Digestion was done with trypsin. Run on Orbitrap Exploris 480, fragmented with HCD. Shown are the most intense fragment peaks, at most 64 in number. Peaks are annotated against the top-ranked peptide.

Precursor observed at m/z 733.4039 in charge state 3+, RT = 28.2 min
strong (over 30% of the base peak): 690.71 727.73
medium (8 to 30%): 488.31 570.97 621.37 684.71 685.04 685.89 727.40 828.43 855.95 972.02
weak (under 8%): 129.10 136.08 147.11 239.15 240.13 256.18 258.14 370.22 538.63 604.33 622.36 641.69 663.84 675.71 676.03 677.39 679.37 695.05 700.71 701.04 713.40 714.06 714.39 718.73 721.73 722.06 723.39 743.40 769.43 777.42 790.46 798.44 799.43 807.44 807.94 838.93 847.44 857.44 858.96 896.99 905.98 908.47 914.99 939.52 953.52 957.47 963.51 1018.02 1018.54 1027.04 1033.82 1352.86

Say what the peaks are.
147.11 y1, 488.31 y4, 621.37 y10++, 685.89 y11++, 743.40 y12++, 914.99 y15++, 972.02 y16++, 256.18 b2, 370.22 b3, 713.40 b6, 828.43 b7, 957.47 b8, 663.84 b11++, 798.44 b13++, 855.95 b14++, 129.10 y1-H2O, 258.14 y2-H2O, 905.98 y15-H2O++, 963.51 y16-NH3++, 239.15 b2-NH3, 847.44 b14-NH3++, 953.52 b16-NH3++, 727.40 precursor-H2O+++, 727.73 precursor-NH3+++

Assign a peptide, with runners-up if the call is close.
VRNLTEDEVNRLRDVIEK
Est. probability: 99%

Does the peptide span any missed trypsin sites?
Total missed: 3 (after R2, R11 and R13).

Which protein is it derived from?
Small ribosomal subunit protein uS13 (rpsM, A0A6N7INM7, Desulfofundulus thermobenzoicus), residues 45 to 62 (other genes whose proteins hold it: 1).

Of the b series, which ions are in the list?
b2, b3, b6, b7, b8, b11, b13 and b14.

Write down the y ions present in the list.
y1, y4, y10, y11, y12, y15 and y16.